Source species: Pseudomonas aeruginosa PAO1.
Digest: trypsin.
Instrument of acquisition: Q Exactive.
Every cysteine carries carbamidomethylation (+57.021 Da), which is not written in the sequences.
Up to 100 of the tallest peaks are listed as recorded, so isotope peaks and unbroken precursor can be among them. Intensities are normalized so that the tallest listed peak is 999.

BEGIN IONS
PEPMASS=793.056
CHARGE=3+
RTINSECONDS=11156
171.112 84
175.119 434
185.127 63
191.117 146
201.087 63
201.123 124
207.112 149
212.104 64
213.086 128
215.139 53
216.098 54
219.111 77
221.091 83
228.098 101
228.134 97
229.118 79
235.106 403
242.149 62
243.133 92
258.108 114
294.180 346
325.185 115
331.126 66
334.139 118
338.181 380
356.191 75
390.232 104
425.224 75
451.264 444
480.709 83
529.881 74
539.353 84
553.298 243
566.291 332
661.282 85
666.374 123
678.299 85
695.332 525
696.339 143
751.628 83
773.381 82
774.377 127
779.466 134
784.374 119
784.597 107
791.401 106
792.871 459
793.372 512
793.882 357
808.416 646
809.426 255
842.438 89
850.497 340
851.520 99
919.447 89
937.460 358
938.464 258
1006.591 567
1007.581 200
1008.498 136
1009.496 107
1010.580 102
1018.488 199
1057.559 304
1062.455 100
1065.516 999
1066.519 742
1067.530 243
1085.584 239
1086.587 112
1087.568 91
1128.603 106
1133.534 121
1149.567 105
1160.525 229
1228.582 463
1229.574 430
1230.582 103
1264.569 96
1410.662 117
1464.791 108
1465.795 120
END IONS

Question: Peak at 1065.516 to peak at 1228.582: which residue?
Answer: Here the gap is 163.066, a match for tyrosine (Y) with its residue mass of 163.063.

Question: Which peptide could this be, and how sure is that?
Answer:
  YAITDNLSASLYGAELEDIYR - firm

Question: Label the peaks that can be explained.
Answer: y(9) at 1065.516, y(9) isotope at 1066.519, y(6) at 808.416, y(5) at 695.332, y(10) at 1228.582, y(3) at 451.264, y(1) at 175.119, b(2) at 235.106, y(2) at 338.181, y(7) at 937.460, y(4) at 566.291, y(7) isotope at 938.464, y(6) isotope at 809.426, y(9) 2nd isotope at 1067.530, b(10)-H2O at 1018.488, a(2) at 207.112, y(5) isotope at 696.339, y(8) at 1008.498, LS internal at 201.123, GAE internal at 258.108, y(8) isotope at 1009.496, b(11) at 1149.567, NL internal at 228.134, EL internal at 243.133, y(7)-H2O at 919.447, b(6) at 678.299, b(6)-NH3 at 661.282, YG internal at 221.091, b(7)-H2O at 773.381, DI internal at 229.118, TDN internal at 331.126, AI internal at 185.127, AE internal at 201.087, IT internal at 215.139